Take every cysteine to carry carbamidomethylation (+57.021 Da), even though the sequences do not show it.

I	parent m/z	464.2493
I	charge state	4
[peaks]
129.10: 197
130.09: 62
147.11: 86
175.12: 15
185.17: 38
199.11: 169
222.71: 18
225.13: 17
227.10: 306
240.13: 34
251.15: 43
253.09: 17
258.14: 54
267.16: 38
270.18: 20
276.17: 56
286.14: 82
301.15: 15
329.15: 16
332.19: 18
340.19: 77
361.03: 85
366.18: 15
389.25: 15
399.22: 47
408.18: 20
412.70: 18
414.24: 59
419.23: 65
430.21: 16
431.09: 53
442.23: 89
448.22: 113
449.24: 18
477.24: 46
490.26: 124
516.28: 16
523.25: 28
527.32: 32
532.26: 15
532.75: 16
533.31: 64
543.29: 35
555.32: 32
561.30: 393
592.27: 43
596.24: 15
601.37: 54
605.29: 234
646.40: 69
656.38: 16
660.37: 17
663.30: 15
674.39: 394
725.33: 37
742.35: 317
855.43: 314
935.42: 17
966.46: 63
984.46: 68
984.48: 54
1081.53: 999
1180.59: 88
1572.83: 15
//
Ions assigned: y1 = 147.11; y3 = 332.19; y4 = 419.23; y5 = 490.26; y6 = 605.29; y7 = 742.35; y8 = 855.43; y9 = 984.48; y10 = 1081.53; y11 = 1180.59; b2 = 276.17; b4 = 448.22; b5 = 561.30; b6 = 674.39; y1-18 = 129.10; y1-17 = 130.09; y2-17 = 258.14; y7-17 = 725.33; y9-18 = 966.46; y10-18^2 = 532.26; y10-17^2 = 532.75; b4-18 = 430.21; b5-18 = 543.29; b6-18 = 656.38; a5 = 533.31; internal-PE-28 = 199.11; internal-PE = 227.10; internal-LH = 251.15; internal-HD = 253.09; internal-GDI = 286.14; internal-KGD = 301.15; internal-PEL = 340.19; internal-LHD = 366.18; internal-GDII = 399.22; internal-KGDI = 414.24; internal-PELHD = 592.27
Proposed peptides:
  FKGDIIVPELHDASGQK: firm
Formula: C83H132N22O26; Theoretical neutral mass: 1852.9683 Da; Precursor error: -0.1 ppm; Bond coverage: 13 of 16; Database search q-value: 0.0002; Precursor neutral mass: 1852.968 Da; Order not fixed by the main ion series: F1-K2, G3-D4, G15-Q16

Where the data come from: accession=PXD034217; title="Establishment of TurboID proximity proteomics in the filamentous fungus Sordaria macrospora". Species of origin: Sordaria macrospora. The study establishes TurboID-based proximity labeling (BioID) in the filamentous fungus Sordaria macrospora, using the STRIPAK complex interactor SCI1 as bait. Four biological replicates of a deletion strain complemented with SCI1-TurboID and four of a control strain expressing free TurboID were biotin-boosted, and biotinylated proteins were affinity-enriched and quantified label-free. Experimental condition: material: mycelium; medium: Sordaria Westergaard's medium with 50 nM biotin and 40 mg/L arginine; time: 4 days growth; treatment: biotin boost 10 µM, 30 min; extract: biotin affinity purification (Strep-Tactin). Peptides were generated by digestion with trypsin. Run on Q Exactive HF. Peaks come from MaxQuant's processed lists, in which most multiply charged fragments are given as 1+.